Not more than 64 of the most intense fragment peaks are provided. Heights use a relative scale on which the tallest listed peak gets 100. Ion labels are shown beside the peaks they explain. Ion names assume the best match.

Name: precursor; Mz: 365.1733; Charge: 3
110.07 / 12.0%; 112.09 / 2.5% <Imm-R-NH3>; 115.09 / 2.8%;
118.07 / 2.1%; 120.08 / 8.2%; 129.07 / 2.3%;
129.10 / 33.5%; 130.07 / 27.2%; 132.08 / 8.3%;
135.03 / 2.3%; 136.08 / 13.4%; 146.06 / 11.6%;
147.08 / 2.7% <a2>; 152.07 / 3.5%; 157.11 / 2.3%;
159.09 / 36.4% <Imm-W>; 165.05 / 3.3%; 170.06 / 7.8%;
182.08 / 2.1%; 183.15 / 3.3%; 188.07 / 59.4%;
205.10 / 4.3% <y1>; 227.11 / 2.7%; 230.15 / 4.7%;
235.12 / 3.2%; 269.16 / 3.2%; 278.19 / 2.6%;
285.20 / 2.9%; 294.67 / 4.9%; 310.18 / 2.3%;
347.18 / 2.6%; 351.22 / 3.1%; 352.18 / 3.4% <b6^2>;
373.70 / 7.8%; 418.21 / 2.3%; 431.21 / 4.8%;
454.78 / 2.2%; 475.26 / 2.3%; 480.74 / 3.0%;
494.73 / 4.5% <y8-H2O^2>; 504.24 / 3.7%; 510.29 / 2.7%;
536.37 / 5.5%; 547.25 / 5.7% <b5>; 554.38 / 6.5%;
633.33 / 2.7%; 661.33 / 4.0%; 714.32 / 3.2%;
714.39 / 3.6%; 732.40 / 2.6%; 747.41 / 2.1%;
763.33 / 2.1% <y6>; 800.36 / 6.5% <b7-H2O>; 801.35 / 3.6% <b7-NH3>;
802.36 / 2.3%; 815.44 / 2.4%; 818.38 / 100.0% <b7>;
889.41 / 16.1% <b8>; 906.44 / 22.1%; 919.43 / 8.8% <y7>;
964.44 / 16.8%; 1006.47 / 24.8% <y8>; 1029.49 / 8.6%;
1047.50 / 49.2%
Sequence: SSRTDRDAW - 99%
Chemical formula: C44H68N16O17
Intensity explained: 36%
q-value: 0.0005
Protein match: Microtubule-actin cross-linking factor 1, isoforms 1/2/3/4/5 (MACF1, Q9UPN3)
Organism: Homo sapiens
Measured neutral mass: 1092.498 Da
Residues the ladder does not order: T4-D5

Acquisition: The sample analysed here came from Homo sapiens. Experimental condition: material: primary tumor tissue (colon); clinical group: colorectal adenocarcinoma; extract: HLA class I peptides (W6/32 immunoprecipitation). Protease: none. The instrument used was Orbitrap Ascend.